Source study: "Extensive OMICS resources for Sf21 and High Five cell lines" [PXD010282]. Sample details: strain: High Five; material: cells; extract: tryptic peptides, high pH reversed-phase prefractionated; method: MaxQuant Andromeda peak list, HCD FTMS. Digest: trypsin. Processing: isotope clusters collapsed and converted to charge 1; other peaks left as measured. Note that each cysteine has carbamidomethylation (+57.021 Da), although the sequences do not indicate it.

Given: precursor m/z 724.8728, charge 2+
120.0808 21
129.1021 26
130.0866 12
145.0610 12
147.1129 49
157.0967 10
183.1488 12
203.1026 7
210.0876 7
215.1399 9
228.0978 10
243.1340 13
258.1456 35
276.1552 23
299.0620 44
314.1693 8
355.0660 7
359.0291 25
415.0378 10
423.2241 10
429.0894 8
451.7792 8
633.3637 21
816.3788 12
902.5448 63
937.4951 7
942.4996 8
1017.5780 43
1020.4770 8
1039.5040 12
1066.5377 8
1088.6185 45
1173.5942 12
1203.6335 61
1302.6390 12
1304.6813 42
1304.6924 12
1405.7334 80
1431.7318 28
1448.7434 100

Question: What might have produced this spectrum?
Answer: (carb)-TTDADLRPLFEK
How sure: 85%
Close rivals: none

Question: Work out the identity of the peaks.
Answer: F immonium at 120.0808, y1-H2O+ at 129.1021, y1-NH3+ at 130.0866, b1+ at 145.0610, y1+ at 147.1129, b2-H2O+ at 228.0978, y2-H2O+ at 258.1456, y2+ at 276.1552, y3+ at 423.2241, y7++ at 451.7792, y5+ at 633.3637, b7+ at 816.3788, y7+ at 902.5448, y8+ at 1017.5780, y9+ at 1088.6185, b10+ at 1173.5942, y10+ at 1203.6335, b11+ at 1302.6390, y11+ at 1304.6813, precursor+ at 1448.7434